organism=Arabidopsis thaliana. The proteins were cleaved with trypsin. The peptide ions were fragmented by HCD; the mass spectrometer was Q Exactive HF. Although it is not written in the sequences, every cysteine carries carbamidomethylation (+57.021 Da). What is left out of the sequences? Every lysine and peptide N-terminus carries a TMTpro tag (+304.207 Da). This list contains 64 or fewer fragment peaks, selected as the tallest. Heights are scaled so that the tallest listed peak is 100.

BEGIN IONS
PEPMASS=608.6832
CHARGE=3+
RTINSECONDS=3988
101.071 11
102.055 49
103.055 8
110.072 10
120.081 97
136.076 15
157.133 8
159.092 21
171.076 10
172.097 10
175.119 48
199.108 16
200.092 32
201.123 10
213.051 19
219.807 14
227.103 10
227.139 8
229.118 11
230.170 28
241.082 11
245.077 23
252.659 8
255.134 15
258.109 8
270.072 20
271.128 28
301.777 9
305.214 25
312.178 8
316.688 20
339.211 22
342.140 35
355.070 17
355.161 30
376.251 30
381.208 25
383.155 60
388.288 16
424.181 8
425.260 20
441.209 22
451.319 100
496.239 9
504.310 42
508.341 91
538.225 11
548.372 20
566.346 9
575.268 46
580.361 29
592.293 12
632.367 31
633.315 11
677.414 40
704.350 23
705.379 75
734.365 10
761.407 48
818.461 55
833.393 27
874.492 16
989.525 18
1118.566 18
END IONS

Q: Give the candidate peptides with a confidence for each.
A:
  AQQELDEVVGK (99%)

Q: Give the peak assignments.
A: 101.07: imm(Q); 102.06: imm(E); 305.21: cleaved tag; 376.25: b1; 451.32: y1; 504.31: b2; 508.34: y2; 632.37: b3; 761.41: b4; 874.49: b5; 989.53: b6; 1118.57: b7

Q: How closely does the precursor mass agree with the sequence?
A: Expected m/z 608.6835; deviation -0.4 ppm.